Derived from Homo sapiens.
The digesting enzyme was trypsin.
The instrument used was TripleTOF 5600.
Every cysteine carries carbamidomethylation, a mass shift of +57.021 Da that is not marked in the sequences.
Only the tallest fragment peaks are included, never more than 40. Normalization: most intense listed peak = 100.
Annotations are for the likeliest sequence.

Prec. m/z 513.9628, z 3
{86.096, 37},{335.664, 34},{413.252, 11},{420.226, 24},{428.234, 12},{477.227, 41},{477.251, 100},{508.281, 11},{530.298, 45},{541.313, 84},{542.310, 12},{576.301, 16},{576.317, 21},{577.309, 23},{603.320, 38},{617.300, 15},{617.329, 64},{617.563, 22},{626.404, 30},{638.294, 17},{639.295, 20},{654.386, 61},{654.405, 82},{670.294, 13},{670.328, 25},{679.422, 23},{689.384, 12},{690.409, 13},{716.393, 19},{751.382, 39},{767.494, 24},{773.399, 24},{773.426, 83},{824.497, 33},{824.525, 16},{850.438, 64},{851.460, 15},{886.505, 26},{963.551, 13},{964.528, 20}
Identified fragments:
mz,ion
530.30,y5
617.33,y6 +S
716.39,y7 +V
773.43,y8 +G
886.51,y9 +L
428.23,b4
541.31,b5 +L
654.39,b6 +I
767.49,b7 +L
824.50,b8 +G
626.40,a6
86.10,immonium L/I
Rank 1: REAALILGVSPTANK
Confidence: 90%
PTMs: none | Theoretical neutral mass: 1538.8780 Da | Precursor mass error: -7.4 ppm | Cleavages seen: 7 of 14 | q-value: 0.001 | Taxon: Homo sapiens | Neutral mass: 1538.867 Da